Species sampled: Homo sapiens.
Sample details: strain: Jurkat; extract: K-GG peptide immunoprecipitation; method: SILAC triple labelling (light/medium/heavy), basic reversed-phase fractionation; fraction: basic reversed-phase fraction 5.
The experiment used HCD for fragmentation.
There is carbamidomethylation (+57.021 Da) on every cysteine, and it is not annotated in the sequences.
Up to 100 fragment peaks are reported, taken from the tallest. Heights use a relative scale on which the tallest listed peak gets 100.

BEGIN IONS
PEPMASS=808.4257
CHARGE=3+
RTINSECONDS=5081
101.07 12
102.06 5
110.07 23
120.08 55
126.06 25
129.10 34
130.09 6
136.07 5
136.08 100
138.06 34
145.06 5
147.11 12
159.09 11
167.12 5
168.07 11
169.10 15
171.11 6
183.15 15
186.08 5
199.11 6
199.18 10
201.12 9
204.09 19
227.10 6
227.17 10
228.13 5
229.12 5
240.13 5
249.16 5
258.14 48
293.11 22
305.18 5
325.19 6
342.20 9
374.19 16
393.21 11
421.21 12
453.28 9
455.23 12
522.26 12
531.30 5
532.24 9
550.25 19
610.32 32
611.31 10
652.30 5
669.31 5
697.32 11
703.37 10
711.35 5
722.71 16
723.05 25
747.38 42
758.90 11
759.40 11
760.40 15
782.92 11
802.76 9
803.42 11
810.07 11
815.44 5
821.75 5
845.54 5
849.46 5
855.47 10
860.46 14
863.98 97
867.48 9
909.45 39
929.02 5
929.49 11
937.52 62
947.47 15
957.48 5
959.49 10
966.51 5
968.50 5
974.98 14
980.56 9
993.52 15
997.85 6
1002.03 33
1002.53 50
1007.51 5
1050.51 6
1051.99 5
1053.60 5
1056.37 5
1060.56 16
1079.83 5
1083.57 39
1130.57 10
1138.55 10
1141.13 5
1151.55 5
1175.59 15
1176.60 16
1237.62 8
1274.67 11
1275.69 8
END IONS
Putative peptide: SGLYEFPLNKVDSLLHGTFSAK
Confidence: firm, 99%
Elemental formula: C112H171N27O33
Calculated mass: 2422.2533 Da
Explained intensity: 67%
Organism: Homo sapiens
Neutral mass: 2422.255 Da
Residues whose order the peaks leave open: S1-G2, N9-K10, S13-L14, G17-F19, S20-A21
Marked peaks: 136.08 [imm(Y)]; 863.98 [y16++]; 937.52 [y17++]; 120.08 [imm(F)]; 1002.53 [y18++ iso1]; 258.14 [b3]; 747.38 [y7]; 1083.57 [y19++]; 129.10 [y1-H2O]; 1002.03 [y18++]; 610.32 [y6]; 723.05 [y19+++ iso1]; 110.07 [imm(H)]; 293.11 [int(YE)]; 550.25 [b5]; 374.19 [y7++]; 722.71 [y19+++]; 1060.56 [y10]; 1176.60 [y11 iso1]; 993.52 [y18-NH3++]; 1175.59 [y11]; 760.40 [y20+++]; 860.46 [y8]; 421.21 [b4]; 147.11 [y1]; 759.40 [y14++ iso1]; 393.21 [a4]; 758.90 [y14++]; 697.32 [b6]; 1274.67 [y12]; 227.17 [int(LL)]; 855.47 [y16-NH3++]; 1130.57 [b21-NH3++]; 199.18 [int(LL-CO)]; 802.76 [p-NH3+++]; 453.28 [int(PLNK)]; 201.12 [y2-NH3]; 532.24 [b5-H2O]; 130.09 [y1-NH3]; 171.11 [int(GL)]; 325.19 [int(PLN)]; 240.13 [b3-H2O]; 815.44 [y15++]; 228.13 [int(LN)]; 305.18 [y3]; 102.06 [imm(E)]; 145.06 [b2]